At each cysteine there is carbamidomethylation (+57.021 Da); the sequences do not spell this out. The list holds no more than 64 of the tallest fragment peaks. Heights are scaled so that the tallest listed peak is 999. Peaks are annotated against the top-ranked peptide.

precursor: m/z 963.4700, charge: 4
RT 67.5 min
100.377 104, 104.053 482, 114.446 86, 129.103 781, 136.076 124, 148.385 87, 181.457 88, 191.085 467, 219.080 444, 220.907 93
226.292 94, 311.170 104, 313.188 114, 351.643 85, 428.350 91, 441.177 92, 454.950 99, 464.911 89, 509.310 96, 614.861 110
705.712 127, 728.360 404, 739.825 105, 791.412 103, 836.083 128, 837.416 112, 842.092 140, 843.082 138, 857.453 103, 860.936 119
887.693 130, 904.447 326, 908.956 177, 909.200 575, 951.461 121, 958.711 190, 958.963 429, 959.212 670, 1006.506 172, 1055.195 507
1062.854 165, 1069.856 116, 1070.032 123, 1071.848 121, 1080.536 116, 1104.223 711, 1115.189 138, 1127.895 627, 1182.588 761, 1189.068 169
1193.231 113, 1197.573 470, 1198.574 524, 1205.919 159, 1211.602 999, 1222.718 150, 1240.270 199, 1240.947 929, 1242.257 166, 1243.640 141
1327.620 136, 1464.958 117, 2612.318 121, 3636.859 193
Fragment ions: 104.053 Imm-M; 129.103 y1-18; 136.076 Imm-Y; 191.085 a2; 219.080 b2; 311.170 y5-17(2+); 509.310 y4; 728.360 y13(2+); 739.825 b12(2+); 791.412 y20(3+); 860.936 y15(2+); 958.711 precursor-18(4+); 958.963 precursor-17(4+); 959.212 precursor-17(4+) iso1; 1055.195 y26(3+); 1104.223 y27(3+); 1127.895 y28(3+); 1189.068 b19-18(2+); 1240.270 y31(3+); 1243.640 y11
ID: MSSYAFFVQTCREEHKKKHPDSSVNFAEFSKK with an M+1 precursor
How sure: 90%
Molecular formula: C171H257N47O51S2 | Intensity explained: 43% | Bonds covered: 10 of 31 | Protein match: High mobility group protein B2 (HMGB2, P26583) | Protein positions: 13-44 | Protein's organism: Homo sapiens

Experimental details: The specimen is from Homo sapiens. Sample details: strain: K562; material: cytoplasmic fraction; extract: total protein; method: nanoLC-MS/MS Q Exactive Plus, data-dependent; fraction: unfractionated. The sample was digested using trypsin. Ion dissociation was performed by HCD.